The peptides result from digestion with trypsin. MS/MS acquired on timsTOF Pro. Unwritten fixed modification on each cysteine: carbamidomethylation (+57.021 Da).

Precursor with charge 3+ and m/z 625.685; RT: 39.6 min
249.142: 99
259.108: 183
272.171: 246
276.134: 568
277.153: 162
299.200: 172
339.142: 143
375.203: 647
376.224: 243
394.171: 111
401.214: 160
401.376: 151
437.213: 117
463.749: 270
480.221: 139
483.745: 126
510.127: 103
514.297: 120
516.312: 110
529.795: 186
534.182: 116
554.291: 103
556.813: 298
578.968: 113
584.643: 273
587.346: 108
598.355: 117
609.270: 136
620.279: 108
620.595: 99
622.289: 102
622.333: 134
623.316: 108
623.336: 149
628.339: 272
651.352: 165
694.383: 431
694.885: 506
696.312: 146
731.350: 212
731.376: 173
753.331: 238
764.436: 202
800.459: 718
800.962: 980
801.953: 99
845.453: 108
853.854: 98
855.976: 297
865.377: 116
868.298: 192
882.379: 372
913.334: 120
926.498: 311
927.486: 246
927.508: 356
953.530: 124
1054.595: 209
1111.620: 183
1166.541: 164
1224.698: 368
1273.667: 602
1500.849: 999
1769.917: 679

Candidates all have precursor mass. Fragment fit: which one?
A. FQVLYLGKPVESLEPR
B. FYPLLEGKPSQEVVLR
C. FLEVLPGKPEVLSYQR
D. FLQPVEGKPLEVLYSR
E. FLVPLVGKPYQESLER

Final answer: A, FQVLYLGKPVESLEPR.

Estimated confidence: 99%
Fragment ions: 272.171 (y2); 401.214 (y3); 514.297 (y4); 926.498 (y8); 463.749 (y8^2); 1054.595 (y9); 1111.620 (y10); 1224.698 (y11); 694.383 (y12^2); 1500.849 (y13); 800.459 (y14^2); 276.134 (b2); 375.203 (b3); 651.352 (b5); 764.436 (b6); 249.142 (y4-NH3^2); 855.976 (y15-NH3^2); 259.108 (b2-NH3); 376.224 (internal VLY); 694.885 (y12^2 M+1); 800.962 (y14^2 M+1); 927.508 (y8 M+1)